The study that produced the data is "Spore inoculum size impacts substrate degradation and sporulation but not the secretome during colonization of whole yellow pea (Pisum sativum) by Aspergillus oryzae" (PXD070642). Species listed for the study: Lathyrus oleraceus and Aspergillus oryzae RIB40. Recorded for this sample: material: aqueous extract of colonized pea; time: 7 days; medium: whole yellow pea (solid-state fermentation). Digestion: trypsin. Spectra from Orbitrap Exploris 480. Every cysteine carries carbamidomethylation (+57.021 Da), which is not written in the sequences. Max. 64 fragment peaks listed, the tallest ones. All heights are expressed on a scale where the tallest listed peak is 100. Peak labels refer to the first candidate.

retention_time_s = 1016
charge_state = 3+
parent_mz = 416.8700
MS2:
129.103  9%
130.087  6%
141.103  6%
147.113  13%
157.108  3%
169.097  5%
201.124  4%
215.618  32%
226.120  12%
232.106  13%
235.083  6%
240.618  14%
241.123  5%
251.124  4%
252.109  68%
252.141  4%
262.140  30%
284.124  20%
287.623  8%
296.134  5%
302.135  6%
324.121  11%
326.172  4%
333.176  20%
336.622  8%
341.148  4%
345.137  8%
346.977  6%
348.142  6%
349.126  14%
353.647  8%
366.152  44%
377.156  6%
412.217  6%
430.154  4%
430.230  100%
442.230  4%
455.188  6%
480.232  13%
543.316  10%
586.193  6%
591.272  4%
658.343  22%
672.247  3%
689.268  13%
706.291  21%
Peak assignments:
m/z 129.103: y1-H2O
m/z 130.087: y1-NH3
m/z 141.103: int. PA-CO
m/z 147.113: y1
m/z 169.097: int. PA
m/z 215.618: y4++
m/z 226.120: int. PQ
m/z 232.106: b4++
m/z 235.083: b2-NH3
m/z 252.109: b2
m/z 262.140: y2
m/z 284.124: int. PAD
m/z 287.623: b5-NH3++
m/z 296.134: b5++
m/z 326.172: int. DLP
m/z 333.176: y3
m/z 341.148: int. PQD
m/z 345.137: b6-NH3++
m/z 348.142: b3-H2O
m/z 349.126: b3-NH3
m/z 353.647: b6++
m/z 366.152: b3
m/z 412.217: y4-H2O
m/z 430.230: y4
m/z 442.230: y8++
m/z 455.188: int. NPQD
m/z 543.316: y5
m/z 591.272: b5
m/z 658.343: y6
m/z 689.268: b6-NH3
m/z 706.291: b6
Match: NHNPQDLPADK
Confidence: confident
PTMs: none
Formula: C52H81N17O19
Precursor error: -1.0 ppm
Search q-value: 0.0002
Species: Aspergillus oryzae
Observed mass: 1247.588 Da
Residues the ladder does not order: N1-H2